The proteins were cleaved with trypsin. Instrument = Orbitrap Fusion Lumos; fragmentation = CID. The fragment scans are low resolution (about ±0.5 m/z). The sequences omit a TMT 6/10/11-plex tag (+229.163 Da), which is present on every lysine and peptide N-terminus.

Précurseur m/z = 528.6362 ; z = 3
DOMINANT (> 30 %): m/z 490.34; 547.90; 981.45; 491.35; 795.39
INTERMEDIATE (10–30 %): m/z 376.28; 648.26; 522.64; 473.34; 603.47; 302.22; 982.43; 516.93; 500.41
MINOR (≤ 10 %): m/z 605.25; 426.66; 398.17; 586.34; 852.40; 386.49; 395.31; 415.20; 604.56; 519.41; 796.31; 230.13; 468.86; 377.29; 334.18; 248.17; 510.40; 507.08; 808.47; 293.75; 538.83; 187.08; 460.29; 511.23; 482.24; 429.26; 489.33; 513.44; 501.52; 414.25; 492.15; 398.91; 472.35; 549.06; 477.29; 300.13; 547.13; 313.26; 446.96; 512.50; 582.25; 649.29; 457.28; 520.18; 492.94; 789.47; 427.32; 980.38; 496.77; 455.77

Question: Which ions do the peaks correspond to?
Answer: 376.28: y1, 490.34: y2, 603.47: y3, 302.22: y3++, 789.47: y5, 395.31: y5++, 468.86: y6++, 648.26: b4, 795.39: b5, 398.17: b5++, 852.40: b6, 426.66: b6++, 981.45: b7, 547.90: b8++, 605.25: b9++, 473.34: y2-NH3, 586.34: y3-NH3, 522.64: precursor-H2O+++, 649.29: b4 M+1, 796.31: b5 M+1, 982.43: b7 M+1

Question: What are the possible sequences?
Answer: M[Oxidation]GTLFGELNK 0.99

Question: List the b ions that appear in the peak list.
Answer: b4, b5, b6, b7, b8 and b9.